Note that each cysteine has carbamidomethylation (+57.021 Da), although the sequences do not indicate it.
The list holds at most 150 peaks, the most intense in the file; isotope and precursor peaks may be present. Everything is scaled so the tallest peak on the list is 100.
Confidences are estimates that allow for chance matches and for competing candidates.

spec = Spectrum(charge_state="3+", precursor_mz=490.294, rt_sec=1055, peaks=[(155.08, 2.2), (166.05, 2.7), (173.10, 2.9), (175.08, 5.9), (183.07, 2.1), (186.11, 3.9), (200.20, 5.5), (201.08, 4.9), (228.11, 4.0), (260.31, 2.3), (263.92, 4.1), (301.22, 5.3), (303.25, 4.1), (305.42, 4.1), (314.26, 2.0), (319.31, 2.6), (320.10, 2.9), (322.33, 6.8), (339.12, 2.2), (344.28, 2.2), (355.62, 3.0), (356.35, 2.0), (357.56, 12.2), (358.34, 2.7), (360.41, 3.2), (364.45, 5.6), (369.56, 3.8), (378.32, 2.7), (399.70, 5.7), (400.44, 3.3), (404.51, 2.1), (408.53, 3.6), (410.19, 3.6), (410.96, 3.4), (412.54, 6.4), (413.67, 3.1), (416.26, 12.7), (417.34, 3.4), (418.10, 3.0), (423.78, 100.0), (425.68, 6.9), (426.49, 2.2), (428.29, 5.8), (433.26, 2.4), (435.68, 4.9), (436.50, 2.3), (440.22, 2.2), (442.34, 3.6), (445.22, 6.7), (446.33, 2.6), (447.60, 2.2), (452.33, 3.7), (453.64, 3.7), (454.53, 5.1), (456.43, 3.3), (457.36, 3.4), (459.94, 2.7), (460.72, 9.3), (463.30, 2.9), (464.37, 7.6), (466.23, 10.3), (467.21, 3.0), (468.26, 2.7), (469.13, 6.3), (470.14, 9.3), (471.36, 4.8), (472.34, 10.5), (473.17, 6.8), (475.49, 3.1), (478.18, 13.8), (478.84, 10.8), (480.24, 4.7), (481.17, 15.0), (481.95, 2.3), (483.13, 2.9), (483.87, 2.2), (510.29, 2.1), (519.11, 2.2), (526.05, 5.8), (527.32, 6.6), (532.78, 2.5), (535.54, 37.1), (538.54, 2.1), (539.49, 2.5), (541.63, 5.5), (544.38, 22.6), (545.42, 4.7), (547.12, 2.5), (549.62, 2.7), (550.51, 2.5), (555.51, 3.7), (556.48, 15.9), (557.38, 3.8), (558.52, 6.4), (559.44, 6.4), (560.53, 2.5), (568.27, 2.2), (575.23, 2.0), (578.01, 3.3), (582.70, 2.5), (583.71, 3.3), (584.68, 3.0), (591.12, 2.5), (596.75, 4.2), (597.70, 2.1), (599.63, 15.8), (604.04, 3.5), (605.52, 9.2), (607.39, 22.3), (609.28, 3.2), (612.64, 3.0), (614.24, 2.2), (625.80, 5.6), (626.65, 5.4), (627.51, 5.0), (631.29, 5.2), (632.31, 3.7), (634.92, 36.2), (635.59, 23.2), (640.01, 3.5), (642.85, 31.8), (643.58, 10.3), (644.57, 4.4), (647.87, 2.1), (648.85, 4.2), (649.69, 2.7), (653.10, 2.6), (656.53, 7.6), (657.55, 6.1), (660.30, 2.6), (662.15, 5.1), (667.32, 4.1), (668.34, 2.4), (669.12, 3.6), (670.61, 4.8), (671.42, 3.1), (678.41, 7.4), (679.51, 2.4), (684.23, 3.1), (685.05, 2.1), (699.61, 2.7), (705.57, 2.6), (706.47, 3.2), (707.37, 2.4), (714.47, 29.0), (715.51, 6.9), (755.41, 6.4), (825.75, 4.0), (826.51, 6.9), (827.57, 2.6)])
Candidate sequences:
1) AEAKAQGVAVQLKR	high, 99%
Molecular formula: C63H113N21O19
Monoisotopic mass: 1467.8522 Da
Fragment ions: y2 (303.25), y10+++ (357.56), y3 (416.26), y3 iso1 (417.34), y12+++ (423.78), y10++ (535.54), y4 (544.38), y4 iso1 (545.42), y11++ (599.63), y12++ (634.92), y5 (643.58), y5 iso1 (644.57), y6 (714.47), y6 iso1 (715.51), b9 (826.51), b9 iso1 (827.57)

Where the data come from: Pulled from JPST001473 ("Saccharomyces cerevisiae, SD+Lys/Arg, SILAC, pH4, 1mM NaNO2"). Organism of origin: Saccharomyces cerevisiae. Sample conditions: material: whole cells; medium: SD medium pH 4.0 with arginine and lysine; time: 1 h; extract: SDS-PAGE gel slice, trypsin digest; silac mix: light untreated control and heavy 1 mM NaNO2. Proteolytic enzyme: trypsin. Instrument: LTQ Orbitrap, CID. Fragment tolerance: 0.5 m/z.